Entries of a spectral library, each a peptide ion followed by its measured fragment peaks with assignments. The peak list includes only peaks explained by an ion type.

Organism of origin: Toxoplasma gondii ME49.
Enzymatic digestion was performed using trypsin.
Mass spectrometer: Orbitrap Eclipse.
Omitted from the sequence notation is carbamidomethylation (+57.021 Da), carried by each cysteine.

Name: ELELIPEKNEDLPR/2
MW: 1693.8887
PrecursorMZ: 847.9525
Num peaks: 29
102.055 3 a_1
175.118 4 y_1
215.139 16 a_2
225.123 12 b_2-H2O
227.102 3 internal PE
243.134 28 b_2
255.144 2 y_2-NH3
272.171 8 y_2
326.172 3 internal DLP
354.166 18 b_3-H2O
356.218 6 internal LEL
372.177 50 b_3
385.256 20 y_3
457.266 5 a_4
467.250 6 b_4-H2O
485.261 21 b_4
500.283 3 y_4
549.284 12 y_9^2
629.323 2 y_5
713.313 6 internal PEKNED
743.370 4 y_6
839.444 4 precursor-NH3^2
871.460 8 y_7
872.466 8 y_7 M+1
1000.506 2 y_8
1080.538 6 y_9-NH3
1097.557 100 y_9
1210.641 7 y_10
1323.714 2 y_11
Probability correct: 99%

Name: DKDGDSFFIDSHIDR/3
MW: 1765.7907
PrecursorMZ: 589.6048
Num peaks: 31
110.071 10 imm(H)
120.081 100 imm(F)
158.092 5 y_1-NH3
173.056 5 internal DG
175.119 31 y_1
207.112 9 internal SF-CO
217.097 10 internal SF-H2O
226.119 22 b_2-H2O
233.165 15 internal FI-CO
235.107 7 internal SF
244.130 6 b_2
261.159 7 internal FI
270.647 10 y_4^2
290.144 10 y_2
314.165 15 y_5^2
341.143 5 b_3-H2O
359.154 8 b_3
371.679 9 y_6^2
375.115 8 internal DGDS
403.232 16 y_3
428.221 5 y_7^2
501.754 6 y_8^2
531.211 6 b_5
540.290 11 y_4
627.323 49 y_5
742.352 62 y_6
762.344 8 y_13^2
762.840 9 y_13^2 M+1
765.304 13 b_7
855.432 36 y_7
1002.503 34 y_8
Probability correct: 99%